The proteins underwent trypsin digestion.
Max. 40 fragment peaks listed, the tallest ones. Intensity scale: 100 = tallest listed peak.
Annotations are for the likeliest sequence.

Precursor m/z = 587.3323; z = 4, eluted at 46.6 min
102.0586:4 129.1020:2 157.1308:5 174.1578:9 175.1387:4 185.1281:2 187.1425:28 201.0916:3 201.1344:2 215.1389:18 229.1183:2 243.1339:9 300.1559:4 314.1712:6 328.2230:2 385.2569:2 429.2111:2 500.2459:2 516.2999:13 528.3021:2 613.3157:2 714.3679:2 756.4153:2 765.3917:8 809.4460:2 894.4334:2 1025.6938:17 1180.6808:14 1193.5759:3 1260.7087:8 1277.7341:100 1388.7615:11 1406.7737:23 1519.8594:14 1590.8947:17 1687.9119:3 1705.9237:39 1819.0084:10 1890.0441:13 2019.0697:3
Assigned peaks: 385.2569: y3 | 1180.6808: y10 | 1277.7341: y11 | 1406.7737: y12 | 1519.8594: y13 | 1590.8947: y14 | 1705.9237: y15 | 1819.0084: y16 | 1890.0441: y17 | 2019.0697: y18 | 215.1389: b2 | 328.2230: b3 | 528.3021: b5 | 756.4153: b7 | 809.4460: b15^2+ | 1260.7087: y11-NH3 | 1388.7615: y12-H2O | 1687.9119: y15-H2O | 187.1425: a2 | 185.1281: AI internal | 229.1183: ID internal | 243.1339: LE internal | 300.1559: AID internal | 314.1712: LEA internal
Proposed sequence: TLLEAIDAIEPPTRPTDKPLR, 99%
Mods: none
Chemical formula: C104H176N28O33
Theoretical neutral mass: 2345.2955 Da
Share of listed intensity explained: 81%
Bonds covered: 12 of 20
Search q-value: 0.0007
Precursor neutral mass: 2345.300 Da
Order not shown by the fragments: T1-L2, P12-P15, T16-K18, P19-R21